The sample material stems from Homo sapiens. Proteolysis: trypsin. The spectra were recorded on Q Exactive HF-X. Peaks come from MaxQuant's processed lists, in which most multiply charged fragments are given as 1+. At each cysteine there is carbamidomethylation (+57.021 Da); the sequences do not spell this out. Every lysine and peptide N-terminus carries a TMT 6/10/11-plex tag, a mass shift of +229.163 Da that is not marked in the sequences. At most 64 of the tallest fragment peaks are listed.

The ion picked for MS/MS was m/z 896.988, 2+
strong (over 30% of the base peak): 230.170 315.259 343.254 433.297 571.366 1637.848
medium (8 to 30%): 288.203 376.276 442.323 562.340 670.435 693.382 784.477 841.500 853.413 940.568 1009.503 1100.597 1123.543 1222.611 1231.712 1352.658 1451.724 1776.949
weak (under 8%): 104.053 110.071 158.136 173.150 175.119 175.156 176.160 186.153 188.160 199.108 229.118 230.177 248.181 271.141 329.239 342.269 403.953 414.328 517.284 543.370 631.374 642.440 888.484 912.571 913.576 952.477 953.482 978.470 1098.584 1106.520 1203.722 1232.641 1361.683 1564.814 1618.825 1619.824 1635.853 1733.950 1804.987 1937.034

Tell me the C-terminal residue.
Lysine, i.e. K.

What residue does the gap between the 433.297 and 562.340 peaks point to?
The residue matching the gap of 129.043 is glutamate (E), residue mass 129.043.

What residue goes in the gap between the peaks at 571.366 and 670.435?
Observed difference: 99.069. Matching residue: valine (V). Residue mass: 99.068.

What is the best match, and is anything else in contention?
#1 IVEVNGVCMEGK (confident)

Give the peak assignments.
230.170	cleaved tag
571.366	b3
343.254	b1
315.259	a1
433.297	y2
1123.543	y8
442.323	b2
853.413	y5
670.435	b4
376.276	y1
1009.503	y7
562.340	y3
841.500	b6
784.477	b5
1222.611	y9
940.568	b7
693.382	y4
1100.597	b8
543.370	a3
888.484	p-NH3++
642.440	a4
414.328	a2
1106.520	y8-NH3
913.576	a7 13C
912.571	a7
952.477	y6
271.141	int(VNG)
104.053	M immonium
229.118	int(VE)

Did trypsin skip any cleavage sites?
Missed cleavages: none.